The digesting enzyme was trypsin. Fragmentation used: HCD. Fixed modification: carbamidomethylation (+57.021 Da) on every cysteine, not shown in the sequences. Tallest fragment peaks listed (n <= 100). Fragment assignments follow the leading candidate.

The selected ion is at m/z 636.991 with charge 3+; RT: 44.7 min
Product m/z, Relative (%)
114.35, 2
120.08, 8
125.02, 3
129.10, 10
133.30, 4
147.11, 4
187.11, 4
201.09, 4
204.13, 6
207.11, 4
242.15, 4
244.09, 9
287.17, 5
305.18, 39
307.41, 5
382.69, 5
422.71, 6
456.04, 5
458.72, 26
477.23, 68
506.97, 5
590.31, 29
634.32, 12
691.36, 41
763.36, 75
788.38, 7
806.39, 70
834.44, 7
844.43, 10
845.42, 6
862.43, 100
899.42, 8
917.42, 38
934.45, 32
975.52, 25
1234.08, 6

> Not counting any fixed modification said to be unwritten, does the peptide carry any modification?
None to report.

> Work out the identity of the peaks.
[(147.11, "y(1)"), (204.13, "y(2)"), (305.18, "y(3)"), (477.23, "y(5)"), (590.31, "y(6)"), (691.36, "y(7)"), (806.39, "y(8)"), (934.45, "y(9)"), (287.17, "b(3)"), (634.32, "b(6)"), (763.36, "b(7)"), (862.43, "b(8)"), (975.52, "b(9)"), (129.10, "y(1)-H2O"), (187.11, "y(2)-NH3"), (788.38, "y(8)-H2O"), (917.42, "y(9)-NH3"), (458.72, "y(9)-H2O++"), (422.71, "b(8)-H2O++"), (201.09, "int(EA)"), (242.15, "int(IQ)"), (244.09, "int(QD)"), (120.08, "Imm-F")]

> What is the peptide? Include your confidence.
KASFEAEVIQDTIGDTGK 0.99